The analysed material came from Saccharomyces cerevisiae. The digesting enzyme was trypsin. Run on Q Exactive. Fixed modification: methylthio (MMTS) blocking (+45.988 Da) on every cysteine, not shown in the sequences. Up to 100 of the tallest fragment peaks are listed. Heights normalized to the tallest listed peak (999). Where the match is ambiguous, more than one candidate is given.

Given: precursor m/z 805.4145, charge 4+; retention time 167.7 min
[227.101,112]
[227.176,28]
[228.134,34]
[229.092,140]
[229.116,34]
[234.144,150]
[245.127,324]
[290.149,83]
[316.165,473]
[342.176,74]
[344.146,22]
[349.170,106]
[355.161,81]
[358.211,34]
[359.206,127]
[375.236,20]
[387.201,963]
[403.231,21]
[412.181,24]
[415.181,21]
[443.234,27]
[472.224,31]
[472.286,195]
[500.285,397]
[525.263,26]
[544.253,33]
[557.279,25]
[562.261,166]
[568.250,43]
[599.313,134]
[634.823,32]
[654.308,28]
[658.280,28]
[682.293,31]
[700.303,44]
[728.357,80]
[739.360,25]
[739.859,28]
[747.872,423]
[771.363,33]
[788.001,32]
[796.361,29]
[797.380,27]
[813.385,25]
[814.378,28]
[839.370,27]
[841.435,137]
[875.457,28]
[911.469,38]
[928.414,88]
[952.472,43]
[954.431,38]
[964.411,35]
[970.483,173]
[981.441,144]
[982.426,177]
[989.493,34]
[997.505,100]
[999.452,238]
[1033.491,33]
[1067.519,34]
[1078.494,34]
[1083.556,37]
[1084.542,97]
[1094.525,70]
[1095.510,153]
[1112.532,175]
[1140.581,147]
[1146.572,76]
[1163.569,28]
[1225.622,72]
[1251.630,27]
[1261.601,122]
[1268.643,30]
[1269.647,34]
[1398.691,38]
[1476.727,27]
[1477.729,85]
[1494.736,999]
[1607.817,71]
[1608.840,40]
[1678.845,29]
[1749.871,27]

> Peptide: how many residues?
Its length is 30 residues.

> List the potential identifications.
NGGLGWDLDAIIPFAAIPEQGIELEHIDSK - 99%

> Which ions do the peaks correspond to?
{"227.101": "internal-PE", "227.176": "internal-II", "228.134": "internal-GGL", "229.092": "b3", "229.116": "internal-DL", "234.144": "y2", "245.127": "internal-PF", "290.149": "internal-FAA", "316.165": "internal-PFA", "342.176": "b4", "344.146": "internal-DLD", "349.170": "y3", "355.161": "internal-PEQ", "358.211": "internal-IPF", "387.201": "internal-PFAA", "403.231": "internal-FAAI", "412.181": "internal-PEQG", "415.181": "internal-DLDA", "500.285": "internal-PFAAI", "525.263": "internal-PEQGI", "568.250": "b6-NH3", "599.313": "y5", "634.823": "y11(2+)", "654.308": "internal-PEQGIE", "682.293": "b7-H2O", "700.303": "b7", "728.357": "y6", "739.360": "y13-NH3(2+)", "739.859": "y13-NH3(2+) iso1", "747.872": "y13(2+)", "796.361": "b8-NH3", "813.385": "b8", "841.435": "y7", "875.457": "y16(2+)", "928.414": "b9", "952.472": "y8-H2O", "970.483": "y8", "981.441": "b10-H2O", "982.426": "b10-NH3", "997.505": "y18(2+)", "999.452": "b10", "1083.556": "y9", "1084.542": "a11", "1094.525": "b11-H2O", "1095.510": "b11-NH3", "1112.532": "b11", "1140.581": "y10", "1225.622": "b12", "1251.630": "y11-NH3", "1268.643": "y11", "1269.647": "y11 iso1", "1476.727": "y13-H2O", "1477.729": "y13-NH3", "1494.736": "y13", "1607.817": "y14", "1678.845": "y15", "1749.871": "y16"}

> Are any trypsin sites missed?
No.

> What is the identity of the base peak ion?
The peak at m/z 1494.736 is assigned to y13, which represents the last 13 residues (PEQGIELEHIDSK), charge 1+.

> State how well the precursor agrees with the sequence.
m/z calculated: 805.4147. Resulting error: -0.2 ppm.

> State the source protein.
Fatty acid synthase subunit alpha (FAS2, P19097), residues 758 to 787.